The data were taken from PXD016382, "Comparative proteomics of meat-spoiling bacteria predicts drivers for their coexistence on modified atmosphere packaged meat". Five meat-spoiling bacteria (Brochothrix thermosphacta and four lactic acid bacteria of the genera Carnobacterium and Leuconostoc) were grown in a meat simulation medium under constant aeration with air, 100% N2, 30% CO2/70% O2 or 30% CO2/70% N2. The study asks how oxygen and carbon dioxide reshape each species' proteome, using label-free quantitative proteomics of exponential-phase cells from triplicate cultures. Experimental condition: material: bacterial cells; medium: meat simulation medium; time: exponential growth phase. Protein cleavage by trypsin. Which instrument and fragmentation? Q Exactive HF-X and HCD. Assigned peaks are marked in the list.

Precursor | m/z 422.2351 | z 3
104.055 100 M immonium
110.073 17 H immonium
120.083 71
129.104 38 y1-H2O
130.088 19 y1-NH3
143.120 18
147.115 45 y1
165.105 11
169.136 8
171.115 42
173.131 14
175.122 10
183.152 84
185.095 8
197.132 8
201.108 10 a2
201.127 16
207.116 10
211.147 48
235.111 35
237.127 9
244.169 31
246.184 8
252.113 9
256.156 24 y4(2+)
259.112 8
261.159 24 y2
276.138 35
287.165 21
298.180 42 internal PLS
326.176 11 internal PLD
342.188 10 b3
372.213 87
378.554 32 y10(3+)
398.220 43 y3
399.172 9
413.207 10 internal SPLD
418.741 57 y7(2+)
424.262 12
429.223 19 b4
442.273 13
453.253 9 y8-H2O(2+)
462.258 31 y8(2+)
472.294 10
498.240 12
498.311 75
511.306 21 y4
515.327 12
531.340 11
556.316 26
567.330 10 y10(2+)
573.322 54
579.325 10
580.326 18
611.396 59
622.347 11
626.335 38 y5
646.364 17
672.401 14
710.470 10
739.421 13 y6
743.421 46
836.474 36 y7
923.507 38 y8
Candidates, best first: {"MPLSPLDIHNK": "99%"}
Formula: C56H93N15O16S; Calculated mass: 1263.6645 Da; Precursor error: +14.9 ppm; Backbone bonds with an ion: 9 of 10; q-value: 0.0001; Precursor neutral mass: 1263.683 Da; Stretches of unproven order: P2-L3
Apparently also in the isolation window: VPDWVVK (2+), giving b2 (197.132), y2 (246.184), b4 (498.240), y4 (531.340), y5 (646.364), y6 (743.421)